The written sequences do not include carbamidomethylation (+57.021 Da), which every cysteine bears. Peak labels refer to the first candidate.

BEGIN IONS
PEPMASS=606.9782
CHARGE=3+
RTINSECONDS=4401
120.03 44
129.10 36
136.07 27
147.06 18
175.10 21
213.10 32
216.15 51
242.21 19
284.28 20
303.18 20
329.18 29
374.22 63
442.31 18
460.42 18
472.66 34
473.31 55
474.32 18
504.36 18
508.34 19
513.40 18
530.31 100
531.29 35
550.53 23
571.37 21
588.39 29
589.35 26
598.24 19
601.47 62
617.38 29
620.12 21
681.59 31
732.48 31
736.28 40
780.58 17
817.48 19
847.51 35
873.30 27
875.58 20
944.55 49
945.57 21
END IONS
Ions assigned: 120.03 is immonium F, 175.10 is y1, 303.18 is y3, 329.18 is b3, 374.22 is y4, 442.31 is b4, 472.66 is y10(2+), 473.31 is y5, 474.32 is y5 13C, 508.34 is y11(2+), 513.40 is b5, 530.31 is y6, 531.29 is y6 13C, 571.37 is y13-H2O(2+), 601.47 is y7, 732.48 is y8, 847.51 is y9, 875.58 is b9, 944.55 is y10, 945.57 is y10 13C
Hits:
1) LSQLAFGSAPDMAGVAAGR: secure
Modified residues: none
Theoretical neutral mass: 1817.9094 Da
Mass error: +1.8 ppm
Backbone bonds with an ion: 13 of 18
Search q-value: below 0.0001
Protein match: Uncharacterized protein (TGME49_286600, S8FBH9)
Species: Toxoplasma gondii

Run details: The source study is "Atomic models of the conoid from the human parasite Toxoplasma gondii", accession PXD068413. The sample analysed here came from Toxoplasma gondii. Proteolysis was carried out with trypsin. The instrument used was Orbitrap Eclipse. MS2 resolution: low (0.5 m/z tolerance).